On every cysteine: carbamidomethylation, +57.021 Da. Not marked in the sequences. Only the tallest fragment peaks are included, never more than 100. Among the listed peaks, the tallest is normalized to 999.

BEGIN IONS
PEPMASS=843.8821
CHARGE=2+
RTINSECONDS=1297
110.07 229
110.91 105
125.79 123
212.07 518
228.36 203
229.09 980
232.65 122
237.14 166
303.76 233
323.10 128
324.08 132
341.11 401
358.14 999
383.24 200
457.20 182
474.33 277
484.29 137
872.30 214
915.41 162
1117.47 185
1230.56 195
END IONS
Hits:
* NNEVISDSNDDTHVK | 99%
Formula: C67H107N21O30 | Calculated mass: 1685.7493 Da | Matched intensity: 74% | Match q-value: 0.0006 | Protein's organism: Drosophila melanogaster
Annotated peaks: {"110.07": "imm. H", "212.07": "b2-NH3", "229.09": "b2", "237.14": "internal HV", "341.11": "b3-NH3", "358.14": "b3", "383.24": "y3", "457.20": "b4", "484.29": "y4", "915.41": "y8", "1117.47": "y10", "1230.56": "y11"}

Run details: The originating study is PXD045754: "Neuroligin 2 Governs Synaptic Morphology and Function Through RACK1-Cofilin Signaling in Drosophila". This one is from Drosophila melanogaster. Recorded for this sample: extract: affinity pull-down. Enzymatic digestion was performed using trypsin. Acquired on Q Exactive with HCD.